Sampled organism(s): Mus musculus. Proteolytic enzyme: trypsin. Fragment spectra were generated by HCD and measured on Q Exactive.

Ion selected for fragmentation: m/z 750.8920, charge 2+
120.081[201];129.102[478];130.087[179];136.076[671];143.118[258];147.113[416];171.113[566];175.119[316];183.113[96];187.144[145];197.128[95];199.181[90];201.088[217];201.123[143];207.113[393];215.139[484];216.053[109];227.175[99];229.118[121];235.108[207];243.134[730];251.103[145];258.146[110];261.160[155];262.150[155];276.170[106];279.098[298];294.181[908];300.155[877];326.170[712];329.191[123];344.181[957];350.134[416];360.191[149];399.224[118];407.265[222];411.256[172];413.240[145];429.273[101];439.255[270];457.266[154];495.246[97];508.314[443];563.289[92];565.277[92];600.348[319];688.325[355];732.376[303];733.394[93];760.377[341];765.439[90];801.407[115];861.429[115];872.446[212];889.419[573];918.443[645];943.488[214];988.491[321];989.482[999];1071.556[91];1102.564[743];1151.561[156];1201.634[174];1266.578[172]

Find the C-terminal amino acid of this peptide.
Arginine, written R.

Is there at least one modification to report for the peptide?
Negative.

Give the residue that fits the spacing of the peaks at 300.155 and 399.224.
The peaks are 99.069 apart, matching valine (V) with residue mass 99.068.

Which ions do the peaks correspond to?
136.076 = imm Y, 143.118 = a2, 171.113 = b2, 175.119 = y1, 262.150 = y2, 300.155 = b3, 399.224 = b4, 413.240 = internal-AEVL, 495.246 = y9++, 732.376 = y6, 861.429 = y7, 918.443 = y8, 989.482 = y9, 1102.564 = y10, 1201.634 = y11

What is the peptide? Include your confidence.
VAEVLAGEGHLYSR [99%]

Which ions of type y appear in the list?
y1, y2, y6, y7, y8, y9, y10 and y11.

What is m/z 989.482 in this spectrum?
The peak at m/z 989.482 comes from y9, that is, the last 9 residues (AGEGHLYSR), charge 1+.